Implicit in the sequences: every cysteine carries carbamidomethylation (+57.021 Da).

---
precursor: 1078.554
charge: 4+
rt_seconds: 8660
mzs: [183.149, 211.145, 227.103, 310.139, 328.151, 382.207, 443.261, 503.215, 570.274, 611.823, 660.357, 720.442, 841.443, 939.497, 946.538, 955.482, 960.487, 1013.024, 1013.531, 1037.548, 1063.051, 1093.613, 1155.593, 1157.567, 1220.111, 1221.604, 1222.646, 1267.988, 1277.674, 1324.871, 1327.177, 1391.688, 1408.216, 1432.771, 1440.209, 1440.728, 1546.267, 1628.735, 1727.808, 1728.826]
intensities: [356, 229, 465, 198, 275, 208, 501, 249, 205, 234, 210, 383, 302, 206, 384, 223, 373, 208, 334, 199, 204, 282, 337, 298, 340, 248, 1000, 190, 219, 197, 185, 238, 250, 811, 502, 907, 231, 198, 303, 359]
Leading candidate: GPNIKPLPEFEPLPETIEGEVALIVEDNITTDHIM(+15.99)PAGAK, probability 0.90
Mods: oxidation on M35; Elemental formula: C193H308N46O63S; Share of listed intensity explained: 75%; Taxon: Aquifex aeolicus; Observed mass: 4310.187 Da; Order not shown by the fragments: G1-I4, P6-L7, P8-E9, T16-I17, G19-V21, A22-I24, E26-I29, D32-M35, P36-K40
Fragment assignments: 183.149 internal-PL-CO, 211.145 internal-PL, 227.103 internal-PE, 310.139 internal-PET-H2O, 328.151 internal-PET, 382.207 b4, 443.261 y5, 503.215 internal-PEFE, 570.274 y11-H2O^2+, 611.823 b11^2+, 660.357 b12^2+, 720.442 b7, 946.538 b9, 955.482 y9, 960.487 y27^3+, 1013.024 y19^2+, 1013.531 y19^2+ M+1, 1093.613 b10, 1155.593 y22^2+, 1157.567 y11, 1220.111 y23^2+, 1222.646 b11, 1267.988 y35^3+, 1327.177 y25^2+, 1391.688 y26^2+, 1432.771 b13, 1440.209 y27^2+, 1628.735 y15, 1727.808 y16

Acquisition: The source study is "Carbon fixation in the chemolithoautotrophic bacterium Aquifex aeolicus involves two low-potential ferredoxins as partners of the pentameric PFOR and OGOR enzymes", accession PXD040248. This one is from Aquifex aeolicus. The sample: strain: VF5; material: cells; medium: SME mineral medium with thiosulfate under H2/CO2; time: late exponential phase; extract: total protein extract (5% SDS), S-Trap digestion. Proteolysis was carried out with trypsin. Acquisition: HCD on Q Exactive.